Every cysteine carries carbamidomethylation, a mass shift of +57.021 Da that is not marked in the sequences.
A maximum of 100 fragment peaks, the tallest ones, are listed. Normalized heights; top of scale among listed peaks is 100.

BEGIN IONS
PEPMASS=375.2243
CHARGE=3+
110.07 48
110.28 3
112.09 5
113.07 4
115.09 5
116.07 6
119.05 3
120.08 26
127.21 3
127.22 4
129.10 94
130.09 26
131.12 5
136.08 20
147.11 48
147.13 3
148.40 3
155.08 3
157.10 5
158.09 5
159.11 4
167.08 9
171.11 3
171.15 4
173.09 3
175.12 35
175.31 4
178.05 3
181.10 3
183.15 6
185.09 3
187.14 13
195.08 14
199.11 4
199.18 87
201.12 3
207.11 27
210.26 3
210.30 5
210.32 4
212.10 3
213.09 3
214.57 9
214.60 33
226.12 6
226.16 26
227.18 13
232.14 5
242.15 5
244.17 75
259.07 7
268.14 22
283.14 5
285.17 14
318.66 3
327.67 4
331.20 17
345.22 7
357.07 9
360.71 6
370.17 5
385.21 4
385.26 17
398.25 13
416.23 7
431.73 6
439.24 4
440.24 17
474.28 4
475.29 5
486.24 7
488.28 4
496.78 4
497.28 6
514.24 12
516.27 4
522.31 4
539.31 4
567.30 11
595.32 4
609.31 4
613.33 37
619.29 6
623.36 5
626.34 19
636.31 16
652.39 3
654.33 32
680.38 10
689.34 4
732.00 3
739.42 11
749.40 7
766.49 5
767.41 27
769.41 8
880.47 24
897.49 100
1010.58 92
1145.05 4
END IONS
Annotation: 147.11 is y1+ | 244.17 is y2+ | 331.20 is y3+ | 516.27 is y5+ | 613.33 is y6+ | 897.49 is y8+ | 1010.58 is y9+ | 227.18 is b2+ | 129.10 is y1-H2O+ | 130.09 is y1-NH3+ | 226.16 is y2-H2O+ | 157.10 is y3-H2O++ | 595.32 is y6-H2O+ | 880.47 is y8-NH3+ | 440.24 is y8-H2O++ | 496.78 is y9-H2O++ | 199.18 is a2+ | 155.08 is int PG | 167.08 is int SP-H2O | 185.09 is int SP | 242.15 is int LQ | 283.14 is int PGQ | 285.17 is int QR | 370.17 is int PGQS | 398.25 is int LQR | 112.09 is immonium R-NH3
Proposed peptide: LLQRPGQSPK (99%)
Mods: none; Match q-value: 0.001; Precursor neutral mass: 1122.651 Da

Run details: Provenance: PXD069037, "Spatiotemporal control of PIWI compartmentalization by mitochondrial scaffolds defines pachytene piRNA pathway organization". The sample under study is from Mus musculus. Recorded for this sample: material: testis; genotype: wild type; time: adult; extract: immunoprecipitate. Proteolysis: trypsin. Spectrometer: Q Exactive. Charge deconvolution was applied to those fragments whose charge was readable.